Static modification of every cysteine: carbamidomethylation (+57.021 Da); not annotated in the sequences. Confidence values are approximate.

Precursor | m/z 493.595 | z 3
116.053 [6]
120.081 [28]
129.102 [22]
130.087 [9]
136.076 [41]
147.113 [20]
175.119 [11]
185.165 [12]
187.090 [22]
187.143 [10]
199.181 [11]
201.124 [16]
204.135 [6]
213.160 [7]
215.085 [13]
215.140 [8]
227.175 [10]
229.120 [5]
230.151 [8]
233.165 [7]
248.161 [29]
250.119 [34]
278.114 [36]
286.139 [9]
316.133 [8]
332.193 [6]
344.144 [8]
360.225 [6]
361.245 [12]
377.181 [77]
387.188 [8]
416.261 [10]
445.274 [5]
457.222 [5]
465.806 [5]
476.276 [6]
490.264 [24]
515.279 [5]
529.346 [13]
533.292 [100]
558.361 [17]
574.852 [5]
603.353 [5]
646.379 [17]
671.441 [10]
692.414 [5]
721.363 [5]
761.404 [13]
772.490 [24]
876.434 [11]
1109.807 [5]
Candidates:
* NYVLIDDIGDITK (confidence 99%)
Formula: C66H107N15O23; Theoretical neutral mass: 1477.7664 Da; Explained intensity: 72%; Bond coverage: 11 of 12; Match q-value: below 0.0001; Organism: Mus musculus; Precursor neutral mass: 1477.763 Da
Interpreted peaks: 147.11 = y1, 248.16 = y2, 361.25 = y3, 476.28 = y4, 533.29 = y5, 646.38 = y6, 761.40 = y7, 876.43 = y8, 278.11 = b2, 377.18 = b3, 490.26 = b4, 603.35 = b5, 129.10 = y1-H2O, 130.09 = y1-NH3, 230.15 = y2-H2O, 515.28 = y5-H2O, 250.12 = a2, 185.17 = int(VL-CO), 187.14 = int(IT-CO), 199.18 = int(LI-CO), 201.12 = int(ID-CO), 213.16 = int(VL), 215.14 = int(IT), 227.18 = int(LI), 229.12 = int(ID), 286.14 = int(DIG), 344.14 = int(IDD), 387.19 = int(GDIT), 136.08 = immonium Y

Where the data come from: The study covers Homo sapiens and Mus musculus. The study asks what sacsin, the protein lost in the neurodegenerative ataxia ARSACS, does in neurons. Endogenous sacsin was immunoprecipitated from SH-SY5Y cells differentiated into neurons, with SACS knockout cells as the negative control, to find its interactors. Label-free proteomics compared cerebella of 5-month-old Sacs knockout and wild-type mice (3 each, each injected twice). Sample details: strain: C57BL/6; material: cerebellum; genotype: Sacs knockout; extract: whole tissue lysate (8 M urea); method: Orbitrap Exploris 480. The sample was digested using trypsin. How were the ions fragmented? By HCD.